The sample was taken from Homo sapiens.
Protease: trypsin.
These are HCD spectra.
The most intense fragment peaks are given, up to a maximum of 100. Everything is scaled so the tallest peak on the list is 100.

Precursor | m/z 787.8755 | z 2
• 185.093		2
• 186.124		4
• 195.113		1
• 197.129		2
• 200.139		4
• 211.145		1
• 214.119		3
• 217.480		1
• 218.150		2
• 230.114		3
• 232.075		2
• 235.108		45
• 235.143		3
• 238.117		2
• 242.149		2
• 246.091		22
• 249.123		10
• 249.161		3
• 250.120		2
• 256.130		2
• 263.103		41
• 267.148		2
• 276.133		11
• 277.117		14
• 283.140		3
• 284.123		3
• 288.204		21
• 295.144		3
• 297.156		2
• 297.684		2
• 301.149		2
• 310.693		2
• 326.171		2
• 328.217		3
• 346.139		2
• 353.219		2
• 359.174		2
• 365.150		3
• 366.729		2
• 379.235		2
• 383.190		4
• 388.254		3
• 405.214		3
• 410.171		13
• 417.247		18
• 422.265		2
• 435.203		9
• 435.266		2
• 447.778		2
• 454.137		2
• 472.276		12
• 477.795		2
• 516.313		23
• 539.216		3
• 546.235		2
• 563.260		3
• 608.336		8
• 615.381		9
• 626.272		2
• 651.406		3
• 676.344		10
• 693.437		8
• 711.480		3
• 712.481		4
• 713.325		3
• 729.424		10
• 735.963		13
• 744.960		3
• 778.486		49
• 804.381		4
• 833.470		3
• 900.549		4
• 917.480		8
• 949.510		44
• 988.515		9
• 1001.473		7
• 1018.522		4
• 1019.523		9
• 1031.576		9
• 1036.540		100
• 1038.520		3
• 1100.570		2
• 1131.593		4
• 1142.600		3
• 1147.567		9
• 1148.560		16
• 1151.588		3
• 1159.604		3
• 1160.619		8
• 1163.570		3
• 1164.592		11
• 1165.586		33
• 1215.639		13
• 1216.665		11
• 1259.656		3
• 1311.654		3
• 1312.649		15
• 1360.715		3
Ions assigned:
288.204	y2
417.247	y3
516.313	y4
615.381	y5
729.424	y6
949.510	y8
1036.540	y9
1165.586	y10
1312.649	y11
263.103	b2
410.171	b3
539.216	b4
1018.522	y9-H2O
1019.523	y9-NH3
1147.567	y10-H2O
1148.560	y10-NH3
235.108	a2
186.124	int NV-CO
214.119	int NV
249.123	int FQ(+0.98)-CO
267.148	int FF-CO
277.117	int FQ(+0.98)
295.144	int FF
Shortlist:
#1 DFFQ(+0.98)SYGNVVELR (confidence 99%)
Mods: deamidation on Q4
Monoisotopic mass: 1573.7413 Da
Precursor error: -3.1 ppm
Matched intensity: 55%
Protein match: Ras GTPase-activating protein-binding protein 1 (G3BP1, Q13283)
Measured neutral mass: 1573.736 Da